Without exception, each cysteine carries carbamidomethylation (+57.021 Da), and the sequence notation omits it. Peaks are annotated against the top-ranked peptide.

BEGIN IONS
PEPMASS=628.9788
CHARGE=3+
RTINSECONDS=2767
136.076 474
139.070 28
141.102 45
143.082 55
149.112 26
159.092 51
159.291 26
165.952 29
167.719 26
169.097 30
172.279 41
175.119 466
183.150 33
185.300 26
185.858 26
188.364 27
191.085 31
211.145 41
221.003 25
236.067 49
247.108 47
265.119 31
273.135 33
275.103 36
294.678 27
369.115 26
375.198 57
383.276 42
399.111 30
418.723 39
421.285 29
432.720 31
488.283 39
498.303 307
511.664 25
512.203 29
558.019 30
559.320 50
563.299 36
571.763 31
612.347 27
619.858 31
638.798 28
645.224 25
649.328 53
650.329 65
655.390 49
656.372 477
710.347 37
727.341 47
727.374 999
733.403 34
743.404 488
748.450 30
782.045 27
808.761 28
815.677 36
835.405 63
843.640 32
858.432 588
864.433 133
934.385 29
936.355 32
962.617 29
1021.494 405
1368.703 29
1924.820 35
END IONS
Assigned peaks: imm(Y) = 136.076, PA-CO internal = 141.102, PA internal = 169.097, y1 = 175.119, y3 = 375.198, b3 = 383.276, b7^2+ = 432.720, y4 = 488.283, b4 = 498.303, y5 = 559.320, b9^2+ = 571.763, b5 = 612.347, y6 = 656.372, b6-NH3 = 710.347, b6 = 727.374, y7 = 743.404, y8 = 858.432, b7 = 864.433, y9 = 1021.494
Peptide call: RLIDNDHYDSPAIAER
Estimated confidence: 99%
Mods: none
Share of listed intensity explained: 74%
Cleavages seen: 12 of 15
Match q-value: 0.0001
Residues the ladder does not order: R1-I3, A14-E15

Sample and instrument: The peptides come from proteins digested with trypsin. The spectra were recorded on Q Exactive.